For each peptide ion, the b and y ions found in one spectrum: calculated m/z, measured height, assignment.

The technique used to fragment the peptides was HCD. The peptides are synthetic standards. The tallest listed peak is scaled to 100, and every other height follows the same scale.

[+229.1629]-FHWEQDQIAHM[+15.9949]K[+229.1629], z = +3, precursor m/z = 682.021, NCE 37
picco 257.652: 2 "b2 2+"
picco 330.689: 19 "y3 2+"
picco 350.692: 10 "b3 2+"
picco 366.207: 8 "y4 2+"
picco 376.276: 68 "y1"
picco 377.239: 24 "b1"
picco 415.213: 29 "b4 2+"
picco 422.749: 2 "y5 2+"
picco 479.243: 32 "b5 2+"
picco 486.779: 2 "y6 2+"
picco 514.298: 73 "b2"
picco 523.311: 28 "y2"
picco 536.756: 100 "b6 2+"
picco 600.785: 74 "b7 2+"
picco 657.327: 9 "b8 2+"
picco 660.370: 37 "y3"
picco 692.846: 8 "b9 2+"
picco 700.377: 27 "b3"
picco 731.407: 17 "y4"
picco 761.375: 4 "b10 2+"
picco 829.419: 38 "b4"
picco 834.412: 3 "y11 2+"
picco 957.478: 9 "b5"
picco 1072.505: 49 "b6"
picco 1200.564: 26 "b7"
picco 1313.648: 11 "b8"
picco 1384.685: 16 "b9"

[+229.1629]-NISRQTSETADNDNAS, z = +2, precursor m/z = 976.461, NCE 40
picco 344.213: 44 "b1"
picco 457.297: 17 "b2"
picco 544.329: 11 "b3"
picco 573.309: 30 "b8 2+"
picco 623.833: 24 "b9 2+"
picco 659.352: 12 "b10 2+"
picco 700.430: 9 "b4"
picco 716.865: 100 "b11 2+"
picco 773.887: 24 "b12 2+"
picco 831.400: 89 "b13 2+"
picco 888.422: 31 "b14 2+"
picco 923.940: 6 "b15 2+"
picco 1145.611: 10 "b8"
picco 1246.659: 7 "b9"
picco 1432.723: 6 "b11"

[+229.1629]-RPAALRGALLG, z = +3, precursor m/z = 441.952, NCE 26
picco 189.123: 100 "y2"
picco 193.639: 76 "b1 2+"
picco 277.684: 10 "b3 2+"
picco 313.203: 14 "b4 2+"
picco 369.745: 5 "b5 2+"
picco 386.271: 24 "b1"
picco 430.266: 5 "y5"
picco 447.795: 10 "b6 2+"
picco 469.793: 14 "y10 2+"
picco 511.825: 14 "b8 2+"
picco 554.361: 62 "b3"
picco 568.367: 100 "b9 2+"
picco 624.909: 19 "b10 2+"
picco 625.398: 10 "b4"
picco 699.451: 10 "y7"
picco 770.488: 10 "y8"
picco 938.578: 29 "y10"

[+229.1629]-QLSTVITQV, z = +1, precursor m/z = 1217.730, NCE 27
picco 358.229: 15 "b1"
picco 471.313: 23 "b2"
picco 558.345: 16 "b3"
picco 659.393: 31 "b4"
picco 758.461: 92 "b5"
picco 871.545: 100 "b6"
picco 972.593: 46 "b7"
picco 1100.651: 29 "b8"

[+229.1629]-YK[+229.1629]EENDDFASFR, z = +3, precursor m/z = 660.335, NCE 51
picco 175.119: 100 "y1"
picco 322.187: 17 "y2"
picco 375.749: 7 "b2 2+"
picco 393.234: 32 "b1"
picco 409.219: 11 "y3"
picco 440.271: 13 "b3 2+"
picco 480.257: 15 "y4"
picco 504.792: 12 "b4 2+"
picco 561.813: 8 "b5 2+"
picco 619.327: 17 "b6 2+"
picco 627.325: 51 "y5"
picco 676.840: 26 "b7 2+"
picco 742.352: 17 "y6"
picco 857.379: 2 "y7"
picco 971.422: 3 "y8"
picco 1100.464: 2 "y9"
picco 1352.673: 1 "b7"

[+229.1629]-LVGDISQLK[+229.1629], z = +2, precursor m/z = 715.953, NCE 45
picco 343.254: 89 "b1"
picco 376.276: 59 "y1"
picco 442.323: 26 "b2"
picco 489.360: 26 "y2"
picco 499.344: 12 "b3"
picco 614.371: 100 "b4"
picco 617.418: 8 "y3"
picco 704.450: 21 "y4"
picco 727.455: 17 "b5"
picco 814.487: 13 "b6"
picco 817.534: 12 "y5"
picco 932.561: 2 "y6"
picco 942.546: 9 "b7"
picco 989.583: 10 "y7"
picco 1055.630: 2 "b8"
picco 1088.651: 5 "y8"

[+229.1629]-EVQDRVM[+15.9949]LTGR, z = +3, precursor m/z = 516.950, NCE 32
picco 175.119: 39 "y1"
picco 232.140: 16 "y2"
picco 333.188: 24 "y3"
picco 359.213: 22 "b1"
picco 424.742: 43 "y7 2+"
picco 429.238: 49 "b5 2+"
picco 446.272: 38 "y4"
picco 458.281: 40 "b2"
picco 478.772: 18 "b6 2+"
picco 552.289: 20 "b7 2+"
picco 586.340: 48 "b3"
picco 593.308: 37 "y5"
picco 595.819: 22 "y10 2+"
picco 608.831: 19 "b8 2+"
picco 659.355: 28 "b9 2+"
picco 687.866: 44 "b10 2+"
picco 692.376: 22 "y6"
picco 701.367: 100 "b4"